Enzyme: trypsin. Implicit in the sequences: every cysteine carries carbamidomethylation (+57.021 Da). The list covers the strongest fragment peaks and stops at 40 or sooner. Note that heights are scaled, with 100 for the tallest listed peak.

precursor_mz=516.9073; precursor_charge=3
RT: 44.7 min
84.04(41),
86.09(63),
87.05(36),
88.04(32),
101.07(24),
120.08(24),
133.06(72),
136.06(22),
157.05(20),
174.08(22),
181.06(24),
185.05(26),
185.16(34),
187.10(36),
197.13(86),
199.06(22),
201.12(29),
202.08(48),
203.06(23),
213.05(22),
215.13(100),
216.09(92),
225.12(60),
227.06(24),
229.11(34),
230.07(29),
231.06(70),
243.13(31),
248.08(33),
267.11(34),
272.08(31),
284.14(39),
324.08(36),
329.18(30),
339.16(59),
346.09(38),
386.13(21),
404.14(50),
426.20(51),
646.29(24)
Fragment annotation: y1 +N (133.06), y2 +D (248.08), b2 +EI (243.13), b6 (646.29), y2-H2O (230.07), y2-NH3 (231.06), b2-H2O (225.12), b3-H2O (339.16), b4-H2O (426.20), a2 (215.13), a3 (329.18), int NSSD (404.14), imm E-H2O (84.04), imm L/I (86.09), imm N (87.05), imm D (88.04), imm Q (101.07)
Leading candidate: EINSSDVSQLVEDN
Posterior probability: 90%
Modified residues: none
Formula: C62H101N17O29
Theoretical neutral mass: 1547.6951 Da
Error: +3.2 ppm
Observed mass: 1547.700 Da